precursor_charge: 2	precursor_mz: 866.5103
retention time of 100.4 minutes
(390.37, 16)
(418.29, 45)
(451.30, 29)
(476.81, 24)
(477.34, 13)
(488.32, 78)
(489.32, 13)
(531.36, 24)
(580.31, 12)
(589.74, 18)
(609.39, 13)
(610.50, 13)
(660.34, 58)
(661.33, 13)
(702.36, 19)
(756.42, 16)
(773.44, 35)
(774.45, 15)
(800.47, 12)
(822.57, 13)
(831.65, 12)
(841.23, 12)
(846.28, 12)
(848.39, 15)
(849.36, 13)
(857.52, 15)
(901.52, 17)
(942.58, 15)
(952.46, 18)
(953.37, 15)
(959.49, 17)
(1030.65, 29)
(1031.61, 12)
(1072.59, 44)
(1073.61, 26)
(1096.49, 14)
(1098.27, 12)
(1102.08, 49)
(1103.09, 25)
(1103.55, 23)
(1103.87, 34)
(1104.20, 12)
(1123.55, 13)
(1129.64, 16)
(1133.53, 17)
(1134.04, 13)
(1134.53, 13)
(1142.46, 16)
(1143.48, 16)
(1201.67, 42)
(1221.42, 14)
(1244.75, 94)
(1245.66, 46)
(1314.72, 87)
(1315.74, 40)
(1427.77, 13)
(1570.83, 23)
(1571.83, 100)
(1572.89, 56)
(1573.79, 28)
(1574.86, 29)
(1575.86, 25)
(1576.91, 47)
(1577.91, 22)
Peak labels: 488.32 -> y4 | 702.36 -> y6 +VD | 959.49 -> y8 +QE | 1072.59 -> y9 +L | 1201.67 -> y10 +E | 1314.72 -> y11 +L | 418.29 -> b1 +[TMTpro]-L | 531.36 -> b2 +L | 660.34 -> b3 +E | 773.44 -> b4 +L | 901.52 -> b5 +Q | 1030.65 -> b6 +E | 1129.64 -> b7 +V | 1244.75 -> b8 +D | 1427.77 -> b10-NH3 | 390.37 -> a1 | 857.52 -> prec-H2O²⁺ | 489.32 -> y4+i | 661.33 -> b3+i | 774.45 -> b4+i | 1031.61 -> b6+i | 1073.61 -> y9+i | 1245.66 -> b8+i | 1315.74 -> y11+i
Leading candidate: [TMTpro]-LLELQEVDSLLR
Confidence: 99%
Matched intensity: 48%
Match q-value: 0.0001
Protein: Integrin beta-4 (ITGB4, P16144)
Protein positions: 1061-1072
Taxon: Homo sapiens
Precursor neutral mass: 1731.006 Da
Residues whose order the peaks leave open: S9-R12

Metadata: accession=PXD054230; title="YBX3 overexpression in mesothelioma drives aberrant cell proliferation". Taxonomy: Homo sapiens. The study examines changes in RNA-binding proteins in malignant pleural mesothelioma using orthogonal organic phase separation (OOPS). Interfaces (RNA-bound proteins) and inputs (total proteome) of three patient-derived mesothelioma cell lines and healthy primary control cells grown under standard conditions were TMT-multiplexed and analysed, with each deposited result covering all cell lines. Digestion was done with trypsin. Which instrument and fragmentation? Orbitrap Fusion Lumos and CID. Low-resolution MS/MS; allow 0.5 m/z on fragment masses.